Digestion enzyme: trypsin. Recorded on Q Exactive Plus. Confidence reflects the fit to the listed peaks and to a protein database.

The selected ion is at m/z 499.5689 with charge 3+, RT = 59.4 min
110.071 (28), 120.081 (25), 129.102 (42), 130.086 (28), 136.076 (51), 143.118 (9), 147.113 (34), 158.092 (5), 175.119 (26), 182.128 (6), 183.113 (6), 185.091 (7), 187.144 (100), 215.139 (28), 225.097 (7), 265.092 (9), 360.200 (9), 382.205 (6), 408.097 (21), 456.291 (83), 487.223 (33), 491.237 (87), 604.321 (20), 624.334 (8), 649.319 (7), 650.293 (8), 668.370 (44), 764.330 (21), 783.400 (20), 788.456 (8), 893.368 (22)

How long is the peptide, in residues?
12 residues.

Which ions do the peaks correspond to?
175.12 -> y1, 360.20 -> y3, 491.24 -> y4, 604.32 -> y5, 487.22 -> b4, 650.29 -> b5, 764.33 -> b6, 893.37 -> b7, 158.09 -> y1-17, 136.08 -> imm. Y

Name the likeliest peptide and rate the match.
{"SRNEYNEIMNAR": "99%"}